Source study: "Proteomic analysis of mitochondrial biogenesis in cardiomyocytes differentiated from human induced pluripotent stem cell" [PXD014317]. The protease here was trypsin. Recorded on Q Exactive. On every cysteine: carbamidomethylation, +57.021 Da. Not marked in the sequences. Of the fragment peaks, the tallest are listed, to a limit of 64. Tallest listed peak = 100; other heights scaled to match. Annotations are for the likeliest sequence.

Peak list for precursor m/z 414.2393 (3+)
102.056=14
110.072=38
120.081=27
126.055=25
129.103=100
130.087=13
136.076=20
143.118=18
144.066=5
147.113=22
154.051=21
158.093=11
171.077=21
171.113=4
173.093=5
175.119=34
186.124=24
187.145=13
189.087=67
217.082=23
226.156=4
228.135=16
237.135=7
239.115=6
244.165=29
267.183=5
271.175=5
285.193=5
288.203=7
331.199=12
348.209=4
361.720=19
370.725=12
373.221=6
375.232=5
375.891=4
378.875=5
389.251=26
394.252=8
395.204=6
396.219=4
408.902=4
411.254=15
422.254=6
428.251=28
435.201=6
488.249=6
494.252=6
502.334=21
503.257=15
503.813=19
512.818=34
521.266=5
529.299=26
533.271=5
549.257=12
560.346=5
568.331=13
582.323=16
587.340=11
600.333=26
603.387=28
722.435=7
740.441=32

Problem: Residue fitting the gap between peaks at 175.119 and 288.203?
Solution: Observed difference: 113.084. Matching residue: leucine or isoleucine (L/I). Residue mass: 113.084.

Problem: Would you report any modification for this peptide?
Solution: No.

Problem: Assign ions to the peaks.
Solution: 175.119 = y1; 288.203 = y2; 389.251 = y3; 502.334 = y4; 603.387 = y5; 740.441 = y6; 370.725 = y6^2+; 512.818 = y9^2+; 217.082 = b2; 158.093 = y1-17; 271.175 = y2-17; 186.124 = y3-18^2+; 722.435 = y6-18; 361.720 = y6-18^2+; 411.254 = y7-18^2+; 503.813 = y9-18^2+; 568.331 = y10-18^2+; 189.087 = a2; 237.135 = int. VH; 239.115 = int. HT; 285.193 = int. GKV; 422.254 = int. GKVH; 102.056 = Imm-E; 110.072 = Imm-H

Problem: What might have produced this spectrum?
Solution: SEGKVHTLTLR (0.99)

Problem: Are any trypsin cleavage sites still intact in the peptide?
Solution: 1 in total, after K4.